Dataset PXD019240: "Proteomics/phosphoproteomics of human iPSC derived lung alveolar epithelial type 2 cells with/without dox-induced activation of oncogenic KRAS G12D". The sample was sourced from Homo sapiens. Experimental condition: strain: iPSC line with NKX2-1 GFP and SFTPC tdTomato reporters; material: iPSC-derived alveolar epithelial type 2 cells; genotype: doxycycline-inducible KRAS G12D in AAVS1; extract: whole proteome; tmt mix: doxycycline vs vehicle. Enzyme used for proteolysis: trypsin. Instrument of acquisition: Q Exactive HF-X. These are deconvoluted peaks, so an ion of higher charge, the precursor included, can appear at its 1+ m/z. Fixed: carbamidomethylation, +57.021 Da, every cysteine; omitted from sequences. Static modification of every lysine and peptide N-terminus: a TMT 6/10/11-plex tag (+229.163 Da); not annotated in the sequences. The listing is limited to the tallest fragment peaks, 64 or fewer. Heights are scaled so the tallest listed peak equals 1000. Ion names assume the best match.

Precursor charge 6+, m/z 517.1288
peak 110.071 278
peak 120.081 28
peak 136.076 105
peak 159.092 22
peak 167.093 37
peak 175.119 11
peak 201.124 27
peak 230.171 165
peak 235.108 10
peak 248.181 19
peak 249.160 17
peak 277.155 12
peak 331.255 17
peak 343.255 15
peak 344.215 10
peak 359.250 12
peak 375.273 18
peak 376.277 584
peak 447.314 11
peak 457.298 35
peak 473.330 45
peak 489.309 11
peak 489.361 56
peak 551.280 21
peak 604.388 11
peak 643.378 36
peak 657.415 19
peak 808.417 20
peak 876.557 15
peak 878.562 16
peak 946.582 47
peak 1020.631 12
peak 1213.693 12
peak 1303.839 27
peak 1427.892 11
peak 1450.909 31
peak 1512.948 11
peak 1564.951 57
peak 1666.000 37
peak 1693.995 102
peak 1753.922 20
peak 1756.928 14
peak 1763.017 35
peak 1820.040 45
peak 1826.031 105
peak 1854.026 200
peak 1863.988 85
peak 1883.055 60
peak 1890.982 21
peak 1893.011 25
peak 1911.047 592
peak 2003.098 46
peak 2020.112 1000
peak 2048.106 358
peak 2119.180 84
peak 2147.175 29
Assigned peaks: 110.071 (Imm-H), 120.081 (Imm-F), 136.076 (Imm-Y), 230.171 (whole tag), 235.108 (internal-YA), 249.160 (internal-LY-CO), 277.155 (internal-LY), 359.250 (y1-NH3), 376.277 (y1), 489.361 (y2), 604.388 (y3), 657.415 (y4-H2O), 946.582 (b4), 1303.839 (b5), 1450.909 (b6), 1564.951 (b7), 1666.000 (a8), 1693.995 (b8), 1826.031 (a9), 1854.026 (b9), 1883.055 (a10), 1911.047 (b10), 2020.112 (a11), 2048.106 (b11), 2119.180 (a12), 2147.175 (b12)
Likeliest peptide: MLKDKFNECGHVLYADIK
How sure: secure, 99%
Mods: only the fixed ones
Theoretical neutral mass: 3096.7276 Da
Error: +0.5 ppm
Neutral mass: 3096.729 Da
Order taken from the database: M1-D4, L13-A15